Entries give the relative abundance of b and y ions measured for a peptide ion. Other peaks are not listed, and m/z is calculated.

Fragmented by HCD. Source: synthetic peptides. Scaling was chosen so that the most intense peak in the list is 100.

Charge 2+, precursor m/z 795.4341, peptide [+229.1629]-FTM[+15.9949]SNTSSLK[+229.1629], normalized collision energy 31
376.276 -- 100 "y1"
377.239 -- 75 "b1"
478.286 -- 50 "b2"
489.360 -- 25 "y2"
576.392 -- 50 "y3"
663.424 -- 50 "y4"
878.514 -- 25 "y6"
965.547 -- 50 "y7"
1213.630 -- 25 "y9"
1214.592 -- 25 "b9"

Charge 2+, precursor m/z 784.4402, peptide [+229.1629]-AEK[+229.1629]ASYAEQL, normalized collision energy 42
132.102 -- 17 "y1"
260.160 -- 8 "y2"
301.207 -- 37 "b1"
430.250 -- 42 "b2"
473.292 -- 100 "b5(2+)"
554.824 -- 70 "b6(2+)"
590.342 -- 53 "b7(2+)"
654.864 -- 40 "b8(2+)"
718.893 -- 9 "b9(2+)"
787.508 -- 12 "b3"
858.545 -- 9 "b4"
945.577 -- 11 "b5"
1108.640 -- 8 "b6"
1138.631 -- 1 "y8"
1179.677 -- 6 "b7"
1308.720 -- 3 "b8"

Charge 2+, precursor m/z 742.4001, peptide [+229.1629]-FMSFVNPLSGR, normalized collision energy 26
175.119 -- 24 "y1"
232.140 -- 8 "y2"
319.172 -- 9 "y3"
377.239 -- 82 "b1"
508.279 -- 56 "b2"
529.309 -- 30 "y5"
595.311 -- 25 "b3"
643.352 -- 31 "y6"
841.448 -- 55 "b5"
889.489 -- 22 "y8"
955.491 -- 100 "b6"
976.521 -- 66 "y9"
1107.562 -- 89 "y10"
1165.628 -- 21 "b8"
1252.660 -- 9 "b9"
1309.681 -- 9 "b10"

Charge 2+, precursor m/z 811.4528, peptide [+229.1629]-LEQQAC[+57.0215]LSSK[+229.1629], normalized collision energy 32
343.254 -- 73 "b1"
376.276 -- 39 "y1"
463.308 -- 45 "y2"
472.297 -- 100 "b2"
550.340 -- 70 "y3"
600.355 -- 58 "b3"
663.424 -- 39 "y4"
728.414 -- 64 "b4"
799.451 -- 48 "b5"
823.455 -- 70 "y5"
894.492 -- 74 "y6"
959.482 -- 48 "b6"
1022.550 -- 42 "y7"
1072.566 -- 38 "b7"
1150.609 -- 52 "y8"
1159.598 -- 33 "b8"
1246.630 -- 12 "b9"
1279.651 -- 66 "y9"

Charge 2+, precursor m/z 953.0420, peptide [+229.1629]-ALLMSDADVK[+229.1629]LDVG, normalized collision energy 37
301.207 -- 90 "b1"
414.291 -- 100 "b2"
527.375 -- 79 "b3"
658.416 -- 33 "b4"
745.448 -- 11 "b5"
751.936 -- 31 "b10(2+)"
760.477 -- 24 "y5"
808.478 -- 10 "b11(2+)"
859.545 -- 31 "y6"
860.475 -- 32 "b6"
865.992 -- 62 "b12(2+)"
915.526 -- 8 "b13(2+)"
931.512 -- 7 "b7"
974.572 -- 8 "y7"
1045.609 -- 16 "y8"
1046.539 -- 37 "b8"
1145.607 -- 10 "b9"
1160.636 -- 4 "y9"
1247.668 -- 9 "y10"
1378.708 -- 6 "y11"
1491.793 -- 3 "y12"

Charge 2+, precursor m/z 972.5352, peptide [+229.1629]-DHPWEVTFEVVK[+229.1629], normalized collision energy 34
345.197 -- 69 "b1"
376.276 -- 87 "y1"
475.344 -- 31 "y2"
482.256 -- 100 "b2"
574.413 -- 20 "y3"
579.309 -- 6 "b3"
685.833 -- 6 "b9(2+)"
703.455 -- 11 "y4"
765.388 -- 10 "b4"
850.524 -- 14 "y5"
894.431 -- 37 "b5"
951.571 -- 24 "y6"
993.499 -- 14 "b6"
1050.640 -- 18 "y7"
1094.547 -- 7 "b7"
1179.682 -- 12 "y8"
1370.658 -- 11 "b9"
1462.814 -- 36 "y10"
1469.726 -- 10 "b10"
1568.795 -- 6 "b11"

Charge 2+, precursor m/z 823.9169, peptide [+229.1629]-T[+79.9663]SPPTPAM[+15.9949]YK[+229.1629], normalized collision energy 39
376.276 -- 100 "y1"
411.184 -- 68 "b1"
498.216 -- 23 "b2"
539.339 -- 65 "y2"
575.312 -- 21 "y8(2+)"
854.464 -- 39 "y5"
1052.565 -- 13 "y7"
1149.618 -- 30 "y8"
1236.650 -- 11 "y9"

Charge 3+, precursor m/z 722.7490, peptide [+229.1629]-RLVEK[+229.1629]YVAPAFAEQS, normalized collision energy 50
106.050 -- 37 "y1"
193.639 -- 5 "b1(2+)"
234.108 -- 8 "y2"
250.181 -- 2 "b2(2+)"
364.237 -- 6 "b4(2+)"
386.271 -- 32 "b1"
499.355 -- 5 "b2"
542.866 -- 43 "b5(2+)"
598.424 -- 5 "b3"
624.397 -- 100 "b6(2+)"
673.932 -- 73 "b7(2+)"
709.450 -- 47 "b8(2+)"
727.466 -- 31 "b4"
757.977 -- 10 "b9(2+)"
793.495 -- 10 "b10(2+)"
1084.724 -- 2 "b5"
1247.788 -- 3 "b6"
1346.856 -- 3 "b7"